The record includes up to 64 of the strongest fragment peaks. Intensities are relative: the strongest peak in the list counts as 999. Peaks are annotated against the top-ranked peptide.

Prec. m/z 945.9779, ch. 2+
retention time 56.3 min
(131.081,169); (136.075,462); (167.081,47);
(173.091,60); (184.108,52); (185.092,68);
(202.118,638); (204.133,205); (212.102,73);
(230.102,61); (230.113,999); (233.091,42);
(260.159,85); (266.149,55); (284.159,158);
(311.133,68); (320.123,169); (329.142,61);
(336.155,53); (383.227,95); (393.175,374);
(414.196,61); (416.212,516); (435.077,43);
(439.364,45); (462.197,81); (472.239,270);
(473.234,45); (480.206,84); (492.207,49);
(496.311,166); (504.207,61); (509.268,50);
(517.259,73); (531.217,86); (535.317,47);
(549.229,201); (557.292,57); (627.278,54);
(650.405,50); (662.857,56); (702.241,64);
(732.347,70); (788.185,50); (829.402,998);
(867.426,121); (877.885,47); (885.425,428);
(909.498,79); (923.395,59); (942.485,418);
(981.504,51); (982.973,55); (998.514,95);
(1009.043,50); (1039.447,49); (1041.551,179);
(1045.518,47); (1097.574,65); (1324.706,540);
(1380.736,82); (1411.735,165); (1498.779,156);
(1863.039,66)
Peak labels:
m/z 204.13: y2
m/z 416.21: y4
m/z 517.26: y5
m/z 732.35: y7
m/z 829.40: y8
m/z 942.49: y9
m/z 1041.55: y10
m/z 1324.71: y13
m/z 662.86: y13++
m/z 1411.74: y14
m/z 1498.78: y15
m/z 230.11: b2
m/z 393.18: b3
m/z 480.21: b4
m/z 212.10: b2-H2O
m/z 462.20: b4-H2O
m/z 549.23: b5-H2O
m/z 131.08: a1
m/z 202.12: a2
m/z 167.08: SP-H2O internal
m/z 185.09: SP internal
m/z 266.15: PSV-H2O internal
m/z 284.16: PSV internal
m/z 383.23: PSVV internal
m/z 414.20: PSQT internal
m/z 496.31: PSVVL internal
m/z 136.08: immonium Y
Plausible peptides:
  [Carbamidomethyl]-TAYSSPSVVLPSQTPDGK: 0.70

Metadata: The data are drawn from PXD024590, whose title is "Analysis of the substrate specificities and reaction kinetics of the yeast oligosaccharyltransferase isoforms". The material is from Saccharomyces cerevisiae. Sample conditions: strain: BY4742 derivative; material: purified oligosaccharyltransferase complex; genotype: OST3 complex only (ost6 deletion, OST3 overexpression, OST4-1D4 tag); extract: tryptic peptides, EndoH deglycosylated. Cleaved with trypsin. MS2 spectra: HCD, acquired on Q Exactive.